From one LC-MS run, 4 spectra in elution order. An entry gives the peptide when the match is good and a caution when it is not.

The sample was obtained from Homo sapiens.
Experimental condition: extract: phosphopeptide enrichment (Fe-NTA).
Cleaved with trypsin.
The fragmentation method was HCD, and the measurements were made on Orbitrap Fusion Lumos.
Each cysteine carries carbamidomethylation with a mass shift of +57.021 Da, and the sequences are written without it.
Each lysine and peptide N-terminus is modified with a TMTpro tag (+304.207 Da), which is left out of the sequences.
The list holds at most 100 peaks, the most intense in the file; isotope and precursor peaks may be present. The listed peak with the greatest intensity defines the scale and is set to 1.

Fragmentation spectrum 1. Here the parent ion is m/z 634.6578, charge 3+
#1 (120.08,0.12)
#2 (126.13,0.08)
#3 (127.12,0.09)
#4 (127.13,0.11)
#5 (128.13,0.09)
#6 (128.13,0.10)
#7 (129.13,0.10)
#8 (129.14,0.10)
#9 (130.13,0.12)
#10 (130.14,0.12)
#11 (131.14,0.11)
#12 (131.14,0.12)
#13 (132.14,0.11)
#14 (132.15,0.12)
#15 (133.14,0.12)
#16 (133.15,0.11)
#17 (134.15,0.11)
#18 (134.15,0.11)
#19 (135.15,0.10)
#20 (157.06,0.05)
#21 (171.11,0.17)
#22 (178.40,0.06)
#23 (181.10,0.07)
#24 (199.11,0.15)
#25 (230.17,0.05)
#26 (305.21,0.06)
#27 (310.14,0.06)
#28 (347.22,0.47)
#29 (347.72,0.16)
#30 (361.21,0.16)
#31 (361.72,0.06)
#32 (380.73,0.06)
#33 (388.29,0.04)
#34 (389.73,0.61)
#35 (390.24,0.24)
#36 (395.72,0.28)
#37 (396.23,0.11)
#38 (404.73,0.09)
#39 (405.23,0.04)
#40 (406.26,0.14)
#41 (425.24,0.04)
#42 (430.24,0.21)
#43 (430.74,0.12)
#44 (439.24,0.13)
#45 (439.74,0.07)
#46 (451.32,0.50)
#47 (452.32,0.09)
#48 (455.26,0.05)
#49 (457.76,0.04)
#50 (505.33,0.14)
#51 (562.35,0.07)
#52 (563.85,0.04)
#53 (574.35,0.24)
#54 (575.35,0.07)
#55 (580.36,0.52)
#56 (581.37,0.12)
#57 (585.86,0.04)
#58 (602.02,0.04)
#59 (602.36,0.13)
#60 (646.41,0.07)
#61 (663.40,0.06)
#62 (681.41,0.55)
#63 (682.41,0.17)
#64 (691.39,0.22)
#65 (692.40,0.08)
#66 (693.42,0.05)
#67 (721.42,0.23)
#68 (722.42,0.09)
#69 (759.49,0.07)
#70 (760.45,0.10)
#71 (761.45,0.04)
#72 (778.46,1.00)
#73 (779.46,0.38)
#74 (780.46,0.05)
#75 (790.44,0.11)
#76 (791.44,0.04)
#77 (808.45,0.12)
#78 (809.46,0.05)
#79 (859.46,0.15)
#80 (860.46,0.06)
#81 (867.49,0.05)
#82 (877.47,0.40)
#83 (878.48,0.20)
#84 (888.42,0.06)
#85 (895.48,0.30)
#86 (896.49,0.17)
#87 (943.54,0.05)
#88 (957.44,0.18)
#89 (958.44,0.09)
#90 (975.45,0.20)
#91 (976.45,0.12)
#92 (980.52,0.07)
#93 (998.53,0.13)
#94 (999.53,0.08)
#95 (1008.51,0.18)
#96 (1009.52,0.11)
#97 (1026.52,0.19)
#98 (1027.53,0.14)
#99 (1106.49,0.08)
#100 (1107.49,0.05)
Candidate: TVS[+79.9663]FSSMPTEK
Reliability: very strong
Elemental formula: C68[13C]14H135N14[15N]4O28PS
Intensity explained: 66%
Assigned peaks: Imm-F = 120.08, reporter ion = 126.13, reporter ion = 127.12, reporter ion = 127.13, reporter ion = 128.13, reporter ion = 128.13, reporter ion = 129.13, reporter ion = 129.14, reporter ion = 130.13, reporter ion = 130.14, reporter ion = 131.14, reporter ion = 131.14, reporter ion = 132.14, reporter ion = 132.15, reporter ion = 133.14, reporter ion = 133.15, reporter ion = 134.15, reporter ion = 134.15, reporter ion = 135.15, int PT-CO = 171.11, int PT-H2O = 181.10, int PT = 199.11, intact tag = 305.21, y4-H2O 2+ = 380.73, y4 2+ = 389.73, y4 2+ M+1 = 390.24, b1 = 406.26, y1 = 451.32, y1 M+1 = 452.32, y5 2+ = 455.26, b2 = 505.33, y2-H2O = 562.35, b3-H3PO4 = 574.35, b3-H3PO4 M+1 = 575.35, y2 = 580.36, y2 M+1 = 581.37, y3-H2O = 663.40, y3 = 681.41, y3 M+1 = 682.41, b4-H3PO4 = 721.42, b4-H3PO4 M+1 = 722.42, y4-H2O = 760.45, y4-H2O M+1 = 761.45, y4 = 778.46, y4 M+1 = 779.46, y4 M+2 = 780.46, b5-H3PO4 = 808.45, b5-H3PO4 M+1 = 809.46, b5-H2O = 888.42, b6-H3PO4 = 895.48, b6-H3PO4 M+1 = 896.49, b6-H2O = 975.45, b6-H2O M+1 = 976.45, b7-H3PO4 = 1026.52, b7-H3PO4 M+1 = 1027.53, b7-H2O = 1106.49, b7-H2O M+1 = 1107.49

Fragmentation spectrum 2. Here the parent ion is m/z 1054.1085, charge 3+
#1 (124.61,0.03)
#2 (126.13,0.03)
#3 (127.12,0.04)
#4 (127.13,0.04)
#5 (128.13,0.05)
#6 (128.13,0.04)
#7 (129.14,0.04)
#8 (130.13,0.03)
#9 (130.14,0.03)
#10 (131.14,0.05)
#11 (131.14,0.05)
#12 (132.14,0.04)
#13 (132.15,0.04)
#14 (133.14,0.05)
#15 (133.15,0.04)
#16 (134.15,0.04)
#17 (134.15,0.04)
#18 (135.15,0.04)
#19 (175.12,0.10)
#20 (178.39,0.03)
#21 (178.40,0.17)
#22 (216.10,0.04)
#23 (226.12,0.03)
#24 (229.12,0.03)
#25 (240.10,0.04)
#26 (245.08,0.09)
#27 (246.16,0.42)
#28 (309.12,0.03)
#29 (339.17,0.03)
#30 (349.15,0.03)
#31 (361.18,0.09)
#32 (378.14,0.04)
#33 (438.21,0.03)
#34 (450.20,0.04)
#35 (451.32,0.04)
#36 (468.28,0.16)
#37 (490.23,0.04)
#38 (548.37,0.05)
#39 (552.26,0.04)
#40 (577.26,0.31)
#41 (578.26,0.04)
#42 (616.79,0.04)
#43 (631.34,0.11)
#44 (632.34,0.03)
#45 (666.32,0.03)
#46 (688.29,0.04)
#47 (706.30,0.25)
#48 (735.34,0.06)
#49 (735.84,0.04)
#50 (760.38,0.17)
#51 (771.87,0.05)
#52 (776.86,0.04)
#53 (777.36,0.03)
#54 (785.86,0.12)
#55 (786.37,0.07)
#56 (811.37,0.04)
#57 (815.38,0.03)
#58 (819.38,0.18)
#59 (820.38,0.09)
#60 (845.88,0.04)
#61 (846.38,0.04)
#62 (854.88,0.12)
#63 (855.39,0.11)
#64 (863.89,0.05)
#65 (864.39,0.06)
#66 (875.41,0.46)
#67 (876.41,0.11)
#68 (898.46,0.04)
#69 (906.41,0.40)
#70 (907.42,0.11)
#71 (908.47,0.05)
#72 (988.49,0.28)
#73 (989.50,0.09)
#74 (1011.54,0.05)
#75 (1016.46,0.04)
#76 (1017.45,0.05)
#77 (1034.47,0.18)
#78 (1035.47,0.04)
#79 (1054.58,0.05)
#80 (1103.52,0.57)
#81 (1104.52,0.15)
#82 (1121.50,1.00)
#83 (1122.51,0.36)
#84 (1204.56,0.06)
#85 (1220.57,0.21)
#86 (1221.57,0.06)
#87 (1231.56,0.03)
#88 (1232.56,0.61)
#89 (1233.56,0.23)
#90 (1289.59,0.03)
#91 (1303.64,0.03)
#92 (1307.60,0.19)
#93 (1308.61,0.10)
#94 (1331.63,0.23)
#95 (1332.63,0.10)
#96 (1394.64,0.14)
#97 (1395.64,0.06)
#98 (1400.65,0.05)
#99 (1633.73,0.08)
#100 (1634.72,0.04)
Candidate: YYEDLDEVS[+79.9663]S[+79.9663]TSSVSQSLESEDAR
Reliability: weak
Next best: YYEDLDEVS[+79.9663]ST[+79.9663]SSVSQSLESEDAR [very weak]; YYEDLDEVSS[+79.9663]T[+79.9663]SSVSQSLESEDAR [very weak]
Too few site-determining ions to place the modification firmly.
Assigned peaks (best match): reporter ion = 126.13, reporter ion = 127.12, reporter ion = 127.13, reporter ion = 128.13, reporter ion = 128.13, reporter ion = 129.14, reporter ion = 130.13, reporter ion = 130.14, reporter ion = 131.14, reporter ion = 131.14, reporter ion = 132.14, reporter ion = 132.15, reporter ion = 133.14, reporter ion = 133.15, reporter ion = 134.15, reporter ion = 134.15, reporter ion = 135.15, y1 = 175.12, int SQ = 216.10, int DL = 229.12, int ED = 245.08, y2 = 246.16, y3 = 361.18, b1 = 468.28, y4 = 490.23, y5 = 577.26, y5 M+1 = 578.26, b2 = 631.34, b2 M+1 = 632.34, y6-H2O = 688.29, y6 = 706.30, b3 = 760.38, y7 = 819.38, y7 M+1 = 820.38, b4 = 875.41, b4 M+1 = 876.41, y8 = 906.41, y8 M+1 = 907.42, b5 = 988.49, b5 M+1 = 989.50, y9-H2O = 1016.46, y9-NH3 = 1017.45, y9 = 1034.47, y9 M+1 = 1035.47, b6 = 1103.52, b6 M+1 = 1104.52, y10 = 1121.50, y10 M+1 = 1122.51, a7 = 1204.56, y11 = 1220.57, y11 M+1 = 1221.57, b7 = 1232.56, b7 M+1 = 1233.56, y12-H2O = 1289.59, a8 = 1303.64, y12 = 1307.60, y12 M+1 = 1308.61, b8 = 1331.63, b8 M+1 = 1332.63, y13 = 1394.64, y13 M+1 = 1395.64, b9-H3PO4 = 1400.65

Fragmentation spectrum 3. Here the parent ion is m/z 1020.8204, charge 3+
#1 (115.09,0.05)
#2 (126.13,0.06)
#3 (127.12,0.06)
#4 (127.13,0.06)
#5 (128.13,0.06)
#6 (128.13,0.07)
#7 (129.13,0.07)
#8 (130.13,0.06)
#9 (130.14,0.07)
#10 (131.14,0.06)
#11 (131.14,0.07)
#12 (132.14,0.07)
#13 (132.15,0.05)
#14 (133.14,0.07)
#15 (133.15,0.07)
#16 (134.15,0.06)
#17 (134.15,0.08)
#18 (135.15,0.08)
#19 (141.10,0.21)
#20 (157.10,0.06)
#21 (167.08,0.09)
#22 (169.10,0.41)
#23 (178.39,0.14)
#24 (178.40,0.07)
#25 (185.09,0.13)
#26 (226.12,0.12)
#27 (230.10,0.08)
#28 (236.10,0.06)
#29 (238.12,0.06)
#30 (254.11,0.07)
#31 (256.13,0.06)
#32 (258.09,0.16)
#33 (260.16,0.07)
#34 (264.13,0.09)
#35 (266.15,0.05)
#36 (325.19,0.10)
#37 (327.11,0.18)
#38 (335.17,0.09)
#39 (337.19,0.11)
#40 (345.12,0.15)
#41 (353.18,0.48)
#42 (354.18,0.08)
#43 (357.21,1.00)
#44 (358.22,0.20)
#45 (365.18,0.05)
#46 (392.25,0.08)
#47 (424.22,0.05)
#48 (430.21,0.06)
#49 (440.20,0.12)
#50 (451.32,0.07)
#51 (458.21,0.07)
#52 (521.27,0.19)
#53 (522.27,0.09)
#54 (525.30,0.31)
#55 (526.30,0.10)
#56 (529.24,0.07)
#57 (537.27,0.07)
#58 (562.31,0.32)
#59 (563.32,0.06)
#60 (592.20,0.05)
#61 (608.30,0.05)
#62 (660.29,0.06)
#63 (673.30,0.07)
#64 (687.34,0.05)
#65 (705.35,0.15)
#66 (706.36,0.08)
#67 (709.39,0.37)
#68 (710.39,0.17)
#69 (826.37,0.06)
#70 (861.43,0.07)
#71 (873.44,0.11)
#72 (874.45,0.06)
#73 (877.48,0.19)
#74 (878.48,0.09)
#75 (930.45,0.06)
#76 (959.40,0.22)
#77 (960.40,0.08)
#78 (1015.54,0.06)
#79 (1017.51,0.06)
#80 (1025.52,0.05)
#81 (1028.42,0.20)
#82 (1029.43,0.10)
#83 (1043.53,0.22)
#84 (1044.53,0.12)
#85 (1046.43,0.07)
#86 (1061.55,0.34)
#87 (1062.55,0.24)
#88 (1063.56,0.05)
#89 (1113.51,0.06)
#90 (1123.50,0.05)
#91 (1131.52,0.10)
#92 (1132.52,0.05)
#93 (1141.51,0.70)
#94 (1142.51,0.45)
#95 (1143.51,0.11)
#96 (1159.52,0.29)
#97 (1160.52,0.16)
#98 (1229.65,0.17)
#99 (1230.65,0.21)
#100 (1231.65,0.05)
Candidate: STS[+79.9663]PSDSLPCSLAGSPAPSPAPSPAPAGL
Reliability: strong
Next best: ST[+79.9663]SPSDSLPCSLAGSPAPSPAPSPAPAGL [very weak]
Too few site-determining ions to place the modification firmly.
Elemental formula: C122[13C]7H208N31[15N]2O48PS
Intensity explained: 82%
Assigned peaks (best match): reporter ion = 126.13, reporter ion = 127.12, reporter ion = 127.13, reporter ion = 128.13, reporter ion = 128.13, reporter ion = 129.13, reporter ion = 130.13, reporter ion = 130.14, reporter ion = 131.14, reporter ion = 131.14, reporter ion = 132.14, reporter ion = 132.15, reporter ion = 133.14, reporter ion = 133.15, reporter ion = 134.15, reporter ion = 134.15, reporter ion = 135.15, int PA-CO = 141.10, int PS-CO = 157.10, int PS-H2O = 167.08, int PA = 169.10, int PS = 185.09, int PAG = 226.12, int PC-CO = 230.10, int SPA-H2O = 238.12, int SPA = 256.13, int PC = 258.09, y3 = 260.16, int PAP = 266.15, int PCS-H2O = 327.11, int PAPA = 337.19, int PCS = 345.12, int SPAP = 353.18, int SPAP M+1 = 354.18, y4 = 357.21, y4 M+1 = 358.22, b1 = 392.25, int SLPC = 458.21, int PAPSPA = 521.27, int PAPSPA M+1 = 522.27, y6 = 525.30, y6 M+1 = 526.30, int PCSLA = 529.24, int PSPAPS = 537.27, b3-H3PO4 = 562.31, b3-H3PO4 M+1 = 563.32, b3 = 660.29, y8 = 709.39, y8 M+1 = 710.39, b5-H2O = 826.37, b6-H3PO4 = 861.43, y10 = 877.48, y10 M+1 = 878.48, b6 = 959.40, b6 M+1 = 960.40, b7-H2O = 1028.42, b7-H2O M+1 = 1029.43, b7 = 1046.43, y12 = 1061.55, y12 M+1 = 1062.55, y12 M+2 = 1063.56, a8 = 1131.52, a8 M+1 = 1132.52, b8-H2O = 1141.51, b8-H2O M+1 = 1142.51, b8-H2O M+2 = 1143.51, b8 = 1159.52, b8 M+1 = 1160.52, y14 = 1229.65, y14 M+1 = 1230.65, y14 M+2 = 1231.65

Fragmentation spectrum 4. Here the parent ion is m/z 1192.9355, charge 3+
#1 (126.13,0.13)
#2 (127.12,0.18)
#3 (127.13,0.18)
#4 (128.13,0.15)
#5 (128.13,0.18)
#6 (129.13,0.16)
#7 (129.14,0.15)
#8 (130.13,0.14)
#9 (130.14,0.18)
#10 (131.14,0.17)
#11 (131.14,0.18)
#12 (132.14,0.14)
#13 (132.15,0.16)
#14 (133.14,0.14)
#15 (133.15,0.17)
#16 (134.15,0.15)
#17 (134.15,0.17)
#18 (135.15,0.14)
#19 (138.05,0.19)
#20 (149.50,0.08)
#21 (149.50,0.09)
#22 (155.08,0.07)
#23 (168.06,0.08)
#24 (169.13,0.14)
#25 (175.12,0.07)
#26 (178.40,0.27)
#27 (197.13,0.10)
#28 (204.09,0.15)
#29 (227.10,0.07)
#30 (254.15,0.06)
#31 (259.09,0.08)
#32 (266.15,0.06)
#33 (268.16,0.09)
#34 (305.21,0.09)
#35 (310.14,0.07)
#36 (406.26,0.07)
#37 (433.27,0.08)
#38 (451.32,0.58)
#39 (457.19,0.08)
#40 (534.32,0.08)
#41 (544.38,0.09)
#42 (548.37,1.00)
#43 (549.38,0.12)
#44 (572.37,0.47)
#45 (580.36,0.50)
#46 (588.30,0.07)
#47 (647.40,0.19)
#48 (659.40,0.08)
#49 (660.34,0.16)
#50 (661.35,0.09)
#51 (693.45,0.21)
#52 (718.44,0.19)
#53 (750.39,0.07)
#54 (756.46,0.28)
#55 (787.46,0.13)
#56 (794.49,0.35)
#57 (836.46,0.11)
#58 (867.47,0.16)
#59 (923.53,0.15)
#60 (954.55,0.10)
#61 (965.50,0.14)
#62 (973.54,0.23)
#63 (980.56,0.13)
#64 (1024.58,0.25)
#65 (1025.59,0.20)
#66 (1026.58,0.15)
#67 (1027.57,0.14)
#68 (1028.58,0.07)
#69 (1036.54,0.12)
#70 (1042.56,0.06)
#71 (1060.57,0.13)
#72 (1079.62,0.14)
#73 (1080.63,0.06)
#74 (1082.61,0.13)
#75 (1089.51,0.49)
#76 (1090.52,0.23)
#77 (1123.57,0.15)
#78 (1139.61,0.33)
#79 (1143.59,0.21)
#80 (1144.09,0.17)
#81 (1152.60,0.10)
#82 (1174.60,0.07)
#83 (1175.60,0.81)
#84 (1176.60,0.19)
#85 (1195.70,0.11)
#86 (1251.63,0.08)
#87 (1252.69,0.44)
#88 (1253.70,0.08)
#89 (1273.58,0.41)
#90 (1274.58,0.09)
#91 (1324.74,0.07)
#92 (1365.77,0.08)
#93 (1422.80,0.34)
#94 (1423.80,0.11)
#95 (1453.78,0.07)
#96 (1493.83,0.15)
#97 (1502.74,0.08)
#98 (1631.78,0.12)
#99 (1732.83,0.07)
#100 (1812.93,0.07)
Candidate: TQLAS[+79.9663]WSDPTEETGPVAGILDTETLEK
Reliability: strong
Elemental formula: C141[13C]14H249N32[15N]4O57P
Intensity explained: 60%
Assigned peaks: reporter ion = 126.13, reporter ion = 127.12, reporter ion = 127.13, reporter ion = 128.13, reporter ion = 128.13, reporter ion = 129.13, reporter ion = 129.14, reporter ion = 130.13, reporter ion = 130.14, reporter ion = 131.14, reporter ion = 131.14, reporter ion = 132.14, reporter ion = 132.15, reporter ion = 133.14, reporter ion = 133.15, reporter ion = 134.15, reporter ion = 134.15, reporter ion = 135.15, int GP = 155.08, int PV-CO = 169.13, int PV = 197.13, int GPV = 254.15, int EE = 259.09, int PVA = 268.16, intact tag = 305.21, b1 = 406.26, y1 = 451.32, int PTEE = 457.19, b2 = 534.32, y2 = 580.36, b3 = 647.40, y3 = 693.45, b4 = 718.44, b5-H3PO4 = 787.46, y4 = 794.49, y5 = 923.53, b6-H3PO4 = 973.54, y6 = 1024.58, y6 M+1 = 1025.59, b7-H3PO4 = 1060.57, y7 = 1139.61, y19 2+ = 1152.60, b8-H3PO4 = 1175.60, b8-H3PO4 M+1 = 1176.60, y8 = 1252.69, y8 M+1 = 1253.70, b8 = 1273.58, b8 M+1 = 1274.58, y9 = 1365.77, y10 = 1422.80, y10 M+1 = 1423.80, y11 = 1493.83, b11-H3PO4 = 1502.74, b12-H3PO4 = 1631.78, b13-H3PO4 = 1732.83